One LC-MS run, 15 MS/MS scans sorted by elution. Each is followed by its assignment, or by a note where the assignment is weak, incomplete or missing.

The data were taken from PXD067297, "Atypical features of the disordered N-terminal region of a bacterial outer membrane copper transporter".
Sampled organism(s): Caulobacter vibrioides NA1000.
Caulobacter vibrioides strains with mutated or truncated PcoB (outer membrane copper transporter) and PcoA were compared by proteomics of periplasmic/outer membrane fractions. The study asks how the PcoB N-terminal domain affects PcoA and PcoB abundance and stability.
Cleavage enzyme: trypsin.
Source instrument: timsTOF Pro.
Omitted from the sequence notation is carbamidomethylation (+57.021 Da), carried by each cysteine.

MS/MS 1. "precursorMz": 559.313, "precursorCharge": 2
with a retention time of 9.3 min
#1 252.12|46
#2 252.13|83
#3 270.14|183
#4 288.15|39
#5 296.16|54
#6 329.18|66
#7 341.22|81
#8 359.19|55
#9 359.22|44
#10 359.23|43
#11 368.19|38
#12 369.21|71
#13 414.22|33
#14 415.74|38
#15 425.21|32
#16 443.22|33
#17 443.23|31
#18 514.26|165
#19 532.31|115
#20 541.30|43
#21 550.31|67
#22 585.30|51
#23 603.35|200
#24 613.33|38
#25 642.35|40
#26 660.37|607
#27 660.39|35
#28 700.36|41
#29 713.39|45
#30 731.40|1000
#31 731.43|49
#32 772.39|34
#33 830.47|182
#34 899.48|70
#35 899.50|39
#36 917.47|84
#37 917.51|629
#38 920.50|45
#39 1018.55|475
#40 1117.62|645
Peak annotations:
270.14,b3-H2O
288.15,b3
329.18,y3-H2O
359.19,internal-TSVA
369.21,b4-H2O
415.74,y9^2+
532.31,y5
603.35,y6
642.35,y7-H2O
660.37,y7
713.39,y8-H2O
731.40,y8
830.47,y9
899.50,y10-H2O
917.51,y10
1018.55,y11
1117.62,precursor
Proposed peptide: VTSVAGAGKEAK
Estimated confidence: secure, 99%
Mods: none
Bond coverage: 7 of 11
From protein: Large ribosomal subunit protein bL21 (rplU, Q9ABB2)
Taxon: Caulobacter vibrioides
Stretches of unproven order: G8-K12

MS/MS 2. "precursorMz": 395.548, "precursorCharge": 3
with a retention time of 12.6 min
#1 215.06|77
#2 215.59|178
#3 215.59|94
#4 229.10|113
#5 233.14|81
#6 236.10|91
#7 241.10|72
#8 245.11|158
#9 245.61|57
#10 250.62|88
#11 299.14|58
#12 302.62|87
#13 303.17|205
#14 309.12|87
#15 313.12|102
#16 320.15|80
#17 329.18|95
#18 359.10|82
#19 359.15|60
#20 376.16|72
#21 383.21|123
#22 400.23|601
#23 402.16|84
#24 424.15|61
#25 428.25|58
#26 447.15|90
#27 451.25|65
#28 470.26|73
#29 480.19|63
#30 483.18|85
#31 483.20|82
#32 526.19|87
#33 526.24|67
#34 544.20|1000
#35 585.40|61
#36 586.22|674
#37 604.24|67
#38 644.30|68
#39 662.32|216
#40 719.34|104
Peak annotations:
303.17,y2
383.21,y3-NH3
400.23,y3
428.25,b4
644.30,y5
Proposed peptide: VKEAIEDPQR
Estimated confidence: uncertain, 45%
Other candidates: VKEALEDPQR (uncertain, 45%)
These differ only by I and L, which have the same mass.

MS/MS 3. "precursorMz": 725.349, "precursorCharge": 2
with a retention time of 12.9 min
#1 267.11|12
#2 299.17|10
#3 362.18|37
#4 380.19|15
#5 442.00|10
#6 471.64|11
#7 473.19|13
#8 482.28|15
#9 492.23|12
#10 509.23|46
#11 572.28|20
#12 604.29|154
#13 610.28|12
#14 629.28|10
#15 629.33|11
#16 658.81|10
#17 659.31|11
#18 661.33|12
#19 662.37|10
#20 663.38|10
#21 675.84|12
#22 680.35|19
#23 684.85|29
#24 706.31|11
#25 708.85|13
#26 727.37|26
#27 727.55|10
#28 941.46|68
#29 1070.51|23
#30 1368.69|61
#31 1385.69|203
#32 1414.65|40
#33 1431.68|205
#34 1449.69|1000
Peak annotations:
362.18,b3-H2O
380.19,b3
482.28,y4
509.23,b4
604.29,y10^2+
610.28,b5
629.28,b11-H2O^2+
629.33,y5
706.31,b6-H2O
941.46,y8
1070.51,y9
1449.69,precursor
Proposed peptide: ELHETNPM[+15.9949]LGHR
Estimated confidence: secure, 99%
Mods: oxidation on M8
Bond coverage: 6 of 11
From protein: Pyruvate, phosphate dikinase (CCNA_01538, A0A0H3C7L8)
Taxon: Caulobacter vibrioides
Stretches of unproven order: E1-L2, N6-P7, L9-R12

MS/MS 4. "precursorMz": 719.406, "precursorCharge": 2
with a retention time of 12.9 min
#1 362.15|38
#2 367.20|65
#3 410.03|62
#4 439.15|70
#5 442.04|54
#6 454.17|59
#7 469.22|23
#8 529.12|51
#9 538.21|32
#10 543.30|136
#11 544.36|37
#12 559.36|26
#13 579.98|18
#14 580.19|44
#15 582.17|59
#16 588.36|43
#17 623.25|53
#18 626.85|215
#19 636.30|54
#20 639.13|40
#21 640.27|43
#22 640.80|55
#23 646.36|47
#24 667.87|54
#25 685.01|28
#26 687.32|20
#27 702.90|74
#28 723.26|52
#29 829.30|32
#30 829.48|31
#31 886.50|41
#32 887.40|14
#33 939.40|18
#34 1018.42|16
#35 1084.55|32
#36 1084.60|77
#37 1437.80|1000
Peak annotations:
626.85,y13^2+
646.36,b14^2+
829.48,y8
886.50,y9
1084.60,y11
1437.80,precursor
Proposed peptide: GKPAPTGPEGLTGKK
Estimated confidence: probable, 90%
Mods: none
Bond coverage: 5 of 14
From protein: Cystine-binding protein (CCNA_01508, A0A0H3C890)
Taxon: Caulobacter vibrioides
Stretches of unproven order: G1-K2, P3-A4, P5-T6, P8-K14

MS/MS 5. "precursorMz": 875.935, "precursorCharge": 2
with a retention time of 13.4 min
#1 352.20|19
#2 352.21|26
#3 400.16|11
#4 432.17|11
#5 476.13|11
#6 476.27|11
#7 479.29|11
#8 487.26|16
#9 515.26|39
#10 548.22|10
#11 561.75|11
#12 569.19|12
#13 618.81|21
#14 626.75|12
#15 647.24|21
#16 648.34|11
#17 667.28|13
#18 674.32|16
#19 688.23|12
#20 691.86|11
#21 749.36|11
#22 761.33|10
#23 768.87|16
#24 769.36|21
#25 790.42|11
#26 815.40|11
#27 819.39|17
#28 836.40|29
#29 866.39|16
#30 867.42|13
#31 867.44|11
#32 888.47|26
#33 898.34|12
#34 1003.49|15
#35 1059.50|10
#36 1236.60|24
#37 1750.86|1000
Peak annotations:
352.20,b3
487.26,a4
515.26,b4
618.81,y11^2+
674.32,y6
749.36,b6
768.87,y13^2+
819.39,y14^2+
867.42,precursor-NH3^2+
1236.60,y11
1750.86,precursor
Proposed peptide: LTHYPHQLSGGEQQR
Estimated confidence: probable, 90%
Mods: none
Bond coverage: 6 of 14
From protein: ABC transporter ATP-binding protein (CCNA_01835, A0A0H3CAF2)
Taxon: Caulobacter vibrioides
Stretches of unproven order: P5-H6, Q7-S9, G10-R15

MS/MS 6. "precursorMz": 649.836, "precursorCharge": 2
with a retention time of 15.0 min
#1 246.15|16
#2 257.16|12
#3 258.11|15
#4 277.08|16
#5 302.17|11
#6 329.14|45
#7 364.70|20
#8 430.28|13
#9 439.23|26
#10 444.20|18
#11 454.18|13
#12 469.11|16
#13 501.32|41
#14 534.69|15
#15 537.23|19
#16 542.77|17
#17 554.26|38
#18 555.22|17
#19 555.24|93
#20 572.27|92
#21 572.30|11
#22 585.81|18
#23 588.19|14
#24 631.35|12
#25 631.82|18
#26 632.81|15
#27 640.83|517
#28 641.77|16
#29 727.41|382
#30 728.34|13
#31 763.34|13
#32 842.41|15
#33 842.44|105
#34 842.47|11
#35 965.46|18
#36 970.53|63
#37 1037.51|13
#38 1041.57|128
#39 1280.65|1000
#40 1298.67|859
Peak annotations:
258.11,b2
329.14,b3
430.28,y4
439.23,b4-H2O
501.32,y5
554.26,b5-H2O
555.24,b5-NH3
572.27,b5
585.81,y11^2+
640.83,precursor-H2O^2+
727.41,y7
842.44,y8
965.46,b9-NH3
970.53,y9
1041.57,y10
1298.67,precursor
Proposed peptide: QEAKDPEALAAR
Estimated confidence: secure, 99%
Mods: none
Bond coverage: 7 of 11
From protein: Propionyl-CoA carboxylase beta chain (CCNA_02054, A0A0H3CB02)
Taxon: Caulobacter vibrioides
Stretches of unproven order: P6-E7, L9-R12

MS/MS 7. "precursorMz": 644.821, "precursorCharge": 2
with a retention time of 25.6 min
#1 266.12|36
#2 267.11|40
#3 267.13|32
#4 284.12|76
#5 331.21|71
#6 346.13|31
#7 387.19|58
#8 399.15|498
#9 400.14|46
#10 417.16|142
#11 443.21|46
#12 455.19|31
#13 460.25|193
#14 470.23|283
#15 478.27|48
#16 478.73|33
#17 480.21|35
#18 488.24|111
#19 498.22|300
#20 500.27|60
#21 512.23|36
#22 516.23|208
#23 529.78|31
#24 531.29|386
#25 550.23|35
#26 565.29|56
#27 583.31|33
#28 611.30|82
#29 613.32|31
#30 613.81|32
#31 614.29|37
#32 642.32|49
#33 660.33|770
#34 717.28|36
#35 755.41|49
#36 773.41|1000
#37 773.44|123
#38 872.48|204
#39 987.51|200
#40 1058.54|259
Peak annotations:
284.12,b3-H2O
331.21,y3
399.15,b4-H2O
417.16,b4
443.21,internal-IEAE
460.25,y4
488.24,a5
498.22,b5-H2O
516.23,b5
529.78,y10^2+
531.29,y5
611.30,b6-H2O
642.32,y6-H2O
660.33,y6
755.41,y7-H2O
773.41,y7
872.48,y8
987.51,y9
1058.54,y10
Proposed peptide: ETADVIEAEGVR
Estimated confidence: secure, 99%
Mods: none
Bond coverage: 8 of 11
From protein: tRNA modification GTPase MnmE (mnmE, B8GW34)
Taxon: Caulobacter vibrioides
Stretches of unproven order: E1-T2, G10-R12

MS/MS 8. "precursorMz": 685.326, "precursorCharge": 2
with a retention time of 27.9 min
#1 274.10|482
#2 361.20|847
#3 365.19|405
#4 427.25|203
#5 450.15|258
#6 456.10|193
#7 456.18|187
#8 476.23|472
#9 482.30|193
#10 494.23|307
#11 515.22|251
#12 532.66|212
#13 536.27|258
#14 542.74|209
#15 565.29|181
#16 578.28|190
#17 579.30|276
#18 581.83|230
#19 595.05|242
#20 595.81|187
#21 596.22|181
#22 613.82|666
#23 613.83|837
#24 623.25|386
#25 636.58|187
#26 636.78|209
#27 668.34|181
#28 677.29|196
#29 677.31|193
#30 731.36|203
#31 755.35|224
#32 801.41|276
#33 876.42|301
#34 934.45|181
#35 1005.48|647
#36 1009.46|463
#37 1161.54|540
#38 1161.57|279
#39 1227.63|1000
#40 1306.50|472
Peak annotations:
361.20,y2
365.19,b4
476.23,y3
494.23,b5
876.42,y7
1005.48,y8
1009.46,b10
1161.54,y10
Proposed peptide: HAGVEITADDWR
Estimated confidence: probable, 90%
Mods: none
Bond coverage: 5 of 11
From protein: D-xylonate dehydratase (xylD, Q9A9Z2)
Taxon: Caulobacter vibrioides
Stretches of unproven order: H1-A2, G3-V4, I6-D9, W11-R12

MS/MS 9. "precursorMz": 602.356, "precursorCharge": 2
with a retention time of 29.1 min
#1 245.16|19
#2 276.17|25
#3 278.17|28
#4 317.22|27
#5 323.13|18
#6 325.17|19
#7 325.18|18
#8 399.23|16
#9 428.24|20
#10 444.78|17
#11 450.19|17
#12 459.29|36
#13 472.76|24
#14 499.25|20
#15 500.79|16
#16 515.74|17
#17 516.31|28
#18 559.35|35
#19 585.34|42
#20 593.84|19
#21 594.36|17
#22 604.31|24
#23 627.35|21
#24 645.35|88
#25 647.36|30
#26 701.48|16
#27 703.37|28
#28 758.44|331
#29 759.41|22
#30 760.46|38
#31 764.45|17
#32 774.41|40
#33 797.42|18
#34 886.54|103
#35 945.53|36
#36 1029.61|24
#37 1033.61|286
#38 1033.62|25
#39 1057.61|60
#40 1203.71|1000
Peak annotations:
428.24,b8-H2O^2+
459.29,y4
472.76,b9^2+
516.31,y5
559.35,b5
593.84,precursor-NH3^2+
627.35,y6-H2O
645.35,y6
758.44,y7
886.54,y8
1029.61,a10
1033.61,y9
1057.61,b10
1203.71,precursor
Proposed peptide: AVFKLEGQALK
Estimated confidence: secure, 99%
Mods: none
Bond coverage: 8 of 10
From protein: Thiol:disulfide interchange protein DsbD (CCNA_00217, A0A0H3C693)
Taxon: Caulobacter vibrioides
Stretches of unproven order: A1-V2, Q8-A9

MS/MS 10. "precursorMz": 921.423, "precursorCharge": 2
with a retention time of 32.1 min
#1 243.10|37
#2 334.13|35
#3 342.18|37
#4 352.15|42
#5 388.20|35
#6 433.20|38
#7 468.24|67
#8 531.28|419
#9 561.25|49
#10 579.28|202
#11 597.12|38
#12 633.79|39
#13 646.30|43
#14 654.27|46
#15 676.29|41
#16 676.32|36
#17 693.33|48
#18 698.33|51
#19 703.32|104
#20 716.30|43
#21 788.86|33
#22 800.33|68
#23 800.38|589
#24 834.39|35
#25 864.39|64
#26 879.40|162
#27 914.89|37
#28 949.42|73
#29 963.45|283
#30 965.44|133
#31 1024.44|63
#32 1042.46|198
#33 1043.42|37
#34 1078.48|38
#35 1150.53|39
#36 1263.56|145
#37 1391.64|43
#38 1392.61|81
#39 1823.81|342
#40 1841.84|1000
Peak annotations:
342.18,internal-VQN
352.15,b3
433.20,b4-H2O
531.28,y5
579.28,b5
646.30,y6
676.29,b6-NH3
693.33,b6
703.32,y7
800.38,y8
879.40,b7
963.45,y9
1024.44,b8-H2O
1042.46,b8
1263.56,y11
1391.64,y12
1841.84,precursor
Proposed peptide: YSTVQNWYPGDPETGK
Estimated confidence: secure, 99%
Mods: none
Bond coverage: 9 of 15
From protein: ABC transporter-associated protein SufB (sufB, A0A0H3C9H3)
Taxon: Caulobacter vibrioides
Stretches of unproven order: Y1-T3, P12-K16

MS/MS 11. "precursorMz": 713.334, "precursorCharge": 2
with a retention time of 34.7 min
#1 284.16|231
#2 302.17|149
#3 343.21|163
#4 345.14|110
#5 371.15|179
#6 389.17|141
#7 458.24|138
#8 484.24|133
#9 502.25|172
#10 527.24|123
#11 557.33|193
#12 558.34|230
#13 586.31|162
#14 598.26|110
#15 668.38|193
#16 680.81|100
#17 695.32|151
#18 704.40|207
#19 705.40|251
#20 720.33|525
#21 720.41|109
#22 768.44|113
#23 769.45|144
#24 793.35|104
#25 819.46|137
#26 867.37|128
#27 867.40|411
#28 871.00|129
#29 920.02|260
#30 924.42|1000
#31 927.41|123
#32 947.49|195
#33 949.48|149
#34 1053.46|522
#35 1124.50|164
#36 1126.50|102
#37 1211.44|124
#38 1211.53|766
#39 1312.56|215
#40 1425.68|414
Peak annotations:
284.16,b3-H2O
302.17,b3
343.21,y3
345.14,internal-SAEG
389.17,internal-TSAE
458.24,y4
484.24,b5-H2O
502.25,b5
527.24,y9^2+
720.33,y6
867.40,y7
924.42,y8
1053.46,y9
1124.50,y10
1211.53,y11
1312.56,y12
Proposed peptide: ITSAEGFDFDAPR
Estimated confidence: secure, 99%
Mods: none
Bond coverage: 9 of 12
From protein: LPS export ABC transporter periplasmic protein LptC (CCNA_01226, A0A0H3C7M2)
Taxon: Caulobacter vibrioides
Stretches of unproven order: D8-F9, A11-R13

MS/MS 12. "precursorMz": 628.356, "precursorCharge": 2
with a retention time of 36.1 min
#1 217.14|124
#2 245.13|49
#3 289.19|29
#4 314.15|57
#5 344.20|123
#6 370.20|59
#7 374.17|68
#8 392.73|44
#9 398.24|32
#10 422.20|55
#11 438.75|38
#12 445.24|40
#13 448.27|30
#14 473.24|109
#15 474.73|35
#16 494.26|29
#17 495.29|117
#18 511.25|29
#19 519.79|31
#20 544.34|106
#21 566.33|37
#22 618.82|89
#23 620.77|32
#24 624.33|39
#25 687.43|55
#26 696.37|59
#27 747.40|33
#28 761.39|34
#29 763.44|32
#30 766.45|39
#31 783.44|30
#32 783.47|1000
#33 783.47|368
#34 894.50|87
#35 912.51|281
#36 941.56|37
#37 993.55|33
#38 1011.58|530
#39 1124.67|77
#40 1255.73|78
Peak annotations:
217.14,a2
245.13,b2
289.19,y3
344.20,b3
473.24,b4
495.29,internal-PAAAAL
544.34,y6
766.45,y9-NH3
783.47,y9
894.50,y10-H2O
912.51,y10
993.55,y11-H2O
1011.58,y11
1124.67,y12
Proposed peptide: MIVEPAAAALAAK
Estimated confidence: secure, 99%
Mods: none
Bond coverage: 6 of 12
From protein: GntR-family transcriptional regulator (CCNA_01487, A0A0H3C875)
Taxon: Caulobacter vibrioides
Stretches of unproven order: P5-A7, A8-L10, A11-K13

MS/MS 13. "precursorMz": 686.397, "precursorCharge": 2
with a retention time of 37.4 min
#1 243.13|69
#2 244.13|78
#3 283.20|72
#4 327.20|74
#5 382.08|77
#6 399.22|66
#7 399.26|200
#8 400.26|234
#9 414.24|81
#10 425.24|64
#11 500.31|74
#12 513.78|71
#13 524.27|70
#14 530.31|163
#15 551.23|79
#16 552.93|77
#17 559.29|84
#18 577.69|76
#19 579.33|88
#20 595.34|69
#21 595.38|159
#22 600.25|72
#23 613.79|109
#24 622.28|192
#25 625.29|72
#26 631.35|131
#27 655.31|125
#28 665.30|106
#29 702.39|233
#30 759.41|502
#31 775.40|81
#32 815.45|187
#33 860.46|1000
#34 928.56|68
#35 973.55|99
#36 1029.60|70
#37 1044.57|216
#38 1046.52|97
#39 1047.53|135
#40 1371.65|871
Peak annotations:
399.26,b4
513.78,y11-H2O^2+
530.31,y5
579.33,y12^2+
595.38,b6-H2O
631.35,y6
702.39,y7
759.41,y8
860.46,y9
973.55,y10
1044.57,y11
Proposed peptide: TIIAITGATGQLGR
Estimated confidence: secure, 99%
Mods: none
Bond coverage: 8 of 13
From protein: Triphenylmethane reductase (TMR)-like protein (CCNA_03480, A0A0H3CDD8)
Taxon: Caulobacter vibrioides
Stretches of unproven order: T1-I2, G10-R14

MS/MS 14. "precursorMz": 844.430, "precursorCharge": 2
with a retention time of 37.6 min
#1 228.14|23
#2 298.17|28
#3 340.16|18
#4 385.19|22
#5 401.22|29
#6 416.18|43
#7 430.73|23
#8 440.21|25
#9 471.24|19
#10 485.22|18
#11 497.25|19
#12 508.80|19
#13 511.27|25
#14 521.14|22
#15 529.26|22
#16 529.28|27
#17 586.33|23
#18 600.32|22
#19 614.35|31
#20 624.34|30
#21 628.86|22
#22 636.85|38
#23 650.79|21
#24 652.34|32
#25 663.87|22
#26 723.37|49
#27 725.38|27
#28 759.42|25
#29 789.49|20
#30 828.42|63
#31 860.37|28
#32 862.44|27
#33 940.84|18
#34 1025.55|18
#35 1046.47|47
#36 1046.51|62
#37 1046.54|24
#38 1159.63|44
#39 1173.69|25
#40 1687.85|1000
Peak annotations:
416.18,b4
430.73,y7^2+
529.26,b5
624.34,b6-H2O
636.85,y10^2+
652.34,y5
723.37,y6
828.42,b7
1046.51,y8
1687.85,precursor
Proposed peptide: TQADILWHASNLYR
Estimated confidence: probable, 90%
Mods: none
Bond coverage: 6 of 13
From protein: Acetylornithine aminotransferase 1 (argD1, Q9AAL3)
Taxon: Caulobacter vibrioides
Stretches of unproven order: T1-D4, S10-R14

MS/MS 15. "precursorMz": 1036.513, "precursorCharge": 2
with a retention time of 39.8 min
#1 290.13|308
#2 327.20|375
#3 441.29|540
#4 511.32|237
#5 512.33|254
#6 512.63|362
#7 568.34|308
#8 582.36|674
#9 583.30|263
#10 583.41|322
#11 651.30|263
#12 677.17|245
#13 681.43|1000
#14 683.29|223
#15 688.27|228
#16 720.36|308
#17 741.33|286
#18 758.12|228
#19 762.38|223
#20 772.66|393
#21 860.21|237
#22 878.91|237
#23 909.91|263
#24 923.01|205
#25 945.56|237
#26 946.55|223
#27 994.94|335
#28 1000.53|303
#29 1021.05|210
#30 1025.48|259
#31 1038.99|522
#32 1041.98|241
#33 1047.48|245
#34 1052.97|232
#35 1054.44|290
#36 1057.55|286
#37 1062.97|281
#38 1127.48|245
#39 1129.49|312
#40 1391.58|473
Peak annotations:
327.20,b4
511.32,b6
582.36,b7
681.43,b8
945.56,b10
1127.48,y10
1391.58,y12
Proposed peptide: AVVGIAAVYTPGYQGGDDYR
Estimated confidence: probable, 90%
Mods: none
Bond coverage: 5 of 19
From protein: Putative outer membrane protein CC_0351 (CC_0351, Q9AB80)
Taxon: Caulobacter vibrioides
Stretches of unproven order: A1-G4, I5-A6, Y9-T10, P11-R20